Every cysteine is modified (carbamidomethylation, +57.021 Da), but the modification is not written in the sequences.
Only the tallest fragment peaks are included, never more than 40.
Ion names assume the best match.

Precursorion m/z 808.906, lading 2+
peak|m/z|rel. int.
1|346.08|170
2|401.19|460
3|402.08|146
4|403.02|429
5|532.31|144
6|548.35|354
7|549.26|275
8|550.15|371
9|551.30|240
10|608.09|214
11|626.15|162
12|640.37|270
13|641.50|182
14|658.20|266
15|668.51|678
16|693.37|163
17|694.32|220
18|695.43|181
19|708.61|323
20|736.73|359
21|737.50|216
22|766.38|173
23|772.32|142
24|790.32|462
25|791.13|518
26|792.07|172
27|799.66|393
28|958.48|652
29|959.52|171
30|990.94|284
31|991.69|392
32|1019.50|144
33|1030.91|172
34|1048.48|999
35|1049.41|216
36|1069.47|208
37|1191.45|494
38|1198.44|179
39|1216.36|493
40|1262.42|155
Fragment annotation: 401.19 = y3 +PER, 548.35 = y4 +F, 766.38 = y6 +AF, 991.69 = y8 +PQ, 1048.48 = y9 +G, 1191.45 = y10 +E(me), 1262.42 = y11 +A, 736.73 = y13++ +PL, 626.15 = b7, 1069.47 = b11, 1216.36 = b12 +F, 1198.44 = b12-H2O, 799.66 = precursor-H2O++, 402.08 = y3 isotope, 1049.41 = y9 isotope
Call: GSPLAE(me)GPQAFFPER, probability 0.90
Monoisotopic mass: 1615.7995 Da | Explained intensity: 42% | Bonds covered: 8 of 14 | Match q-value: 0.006 | Source protein: RelA-associated inhibitor (PPP1R13L, Q8WUF5) | Neutral mass: 1615.797 Da | Order taken from the database: G1-S2, P3-L4, P8-Q9, A10-F11, P13-R15

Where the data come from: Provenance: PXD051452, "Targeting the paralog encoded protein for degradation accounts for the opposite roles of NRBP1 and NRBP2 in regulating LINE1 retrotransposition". Sample species: Homo sapiens. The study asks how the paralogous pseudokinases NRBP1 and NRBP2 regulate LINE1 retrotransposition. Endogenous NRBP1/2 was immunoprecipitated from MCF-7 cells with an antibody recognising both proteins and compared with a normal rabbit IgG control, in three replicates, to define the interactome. Sample conditions: strain: MCF-7; material: cells; extract: immunoprecipitate, in-gel trypsin digest. The proteins were cleaved with trypsin. Low-resolution MS/MS; allow 0.5 m/z on fragment masses.